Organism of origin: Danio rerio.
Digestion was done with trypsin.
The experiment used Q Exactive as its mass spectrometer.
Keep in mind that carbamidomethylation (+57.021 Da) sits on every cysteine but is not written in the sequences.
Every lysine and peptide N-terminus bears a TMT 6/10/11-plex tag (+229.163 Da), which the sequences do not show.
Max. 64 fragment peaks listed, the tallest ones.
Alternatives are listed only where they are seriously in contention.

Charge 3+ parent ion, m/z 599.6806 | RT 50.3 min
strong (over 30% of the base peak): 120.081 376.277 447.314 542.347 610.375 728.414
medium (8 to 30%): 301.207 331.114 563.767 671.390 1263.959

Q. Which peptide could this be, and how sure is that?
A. ALQEGIAFQYAK
Assignment confidence: almost certain

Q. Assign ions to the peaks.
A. 376.277 (y1) | 447.314 (y2) | 610.375 (y3) | 301.207 (b1) | 542.347 (b3) | 671.390 (b4) | 728.414 (b5) | 120.081 (imm. F)